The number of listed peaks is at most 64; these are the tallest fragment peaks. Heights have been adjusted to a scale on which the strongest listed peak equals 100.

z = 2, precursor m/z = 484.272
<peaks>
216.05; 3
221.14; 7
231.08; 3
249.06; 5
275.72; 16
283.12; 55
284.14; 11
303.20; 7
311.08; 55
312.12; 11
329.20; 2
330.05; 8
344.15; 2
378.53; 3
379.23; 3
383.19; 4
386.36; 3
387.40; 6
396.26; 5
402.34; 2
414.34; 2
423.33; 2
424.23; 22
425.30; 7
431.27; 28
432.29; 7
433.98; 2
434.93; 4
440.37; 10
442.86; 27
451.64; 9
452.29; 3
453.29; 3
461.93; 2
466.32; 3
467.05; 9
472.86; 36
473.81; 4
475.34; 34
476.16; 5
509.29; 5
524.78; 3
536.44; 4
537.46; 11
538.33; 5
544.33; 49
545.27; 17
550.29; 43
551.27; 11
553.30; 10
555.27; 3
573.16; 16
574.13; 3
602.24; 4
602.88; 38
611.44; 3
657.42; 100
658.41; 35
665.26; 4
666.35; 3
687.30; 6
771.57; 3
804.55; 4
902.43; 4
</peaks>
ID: YFIIQQR
Confidence in the match: confident
PTMs: none
Formula: C46H70N12O11
Share of listed intensity explained: 55%
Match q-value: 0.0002
From protein: Pseudouridine synthase I TruA alpha/beta domain-containing protein (CHLRE_02g086050v5, A0A2K3E0W3)
Organism: Chlamydomonas reinhardtii
Measured neutral mass: 966.529 Da
Peak annotations:
<peaks>
216.05; 3 n/a
221.14; 7 n/a
231.08; 3 n/a
249.06; 5 n/a
275.72; 16 n/a
283.12; 55 a2
284.14; 11 n/a
303.20; 7 y2
311.08; 55 b2
312.12; 11 n/a
329.20; 2 y5^2+
330.05; 8 n/a
344.15; 2 n/a
378.53; 3 n/a
379.23; 3 n/a
383.19; 4 n/a
386.36; 3 n/a
387.40; 6 n/a
396.26; 5 a3
402.34; 2 n/a
414.34; 2 n/a
423.33; 2 n/a
424.23; 22 b3
425.30; 7 b3 isotope
431.27; 28 y3
432.29; 7 y3 isotope
433.98; 2 n/a
434.93; 4 n/a
440.37; 10 n/a
442.86; 27 n/a
451.64; 9 n/a
452.29; 3 n/a
453.29; 3 n/a
461.93; 2 n/a
466.32; 3 n/a
467.05; 9 n/a
472.86; 36 n/a
473.81; 4 n/a
475.34; 34 precursor-H2O^2+
476.16; 5 n/a
509.29; 5 a4
524.78; 3 n/a
536.44; 4 n/a
537.46; 11 b4
538.33; 5 b4 isotope
544.33; 49 y4
545.27; 17 y4 isotope
550.29; 43 n/a
551.27; 11 n/a
553.30; 10 n/a
555.27; 3 n/a
573.16; 16 n/a
574.13; 3 n/a
602.24; 4 n/a
602.88; 38 n/a
611.44; 3 n/a
657.42; 100 y5
658.41; 35 y5 isotope
665.26; 4 n/a
666.35; 3 n/a
687.30; 6 n/a
771.57; 3 n/a
804.55; 4 y6
902.43; 4 n/a
</peaks>

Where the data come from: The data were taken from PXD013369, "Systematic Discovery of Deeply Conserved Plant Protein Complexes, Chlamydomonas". Sample source (organism): Chlamydomonas reinhardtii. Sample conditions: run type: fraction series; strain: UTEX 2337 (cell wall-less); material: whole cells; extract: nuclear extract (CelLytic PN kit); method: size exclusion fractionation (BioSep-SEC-s4000), Orbitrap Fusion; fraction: 27. Peptides were produced with trypsin as the protease. MS2 resolution: low (0.5 m/z tolerance).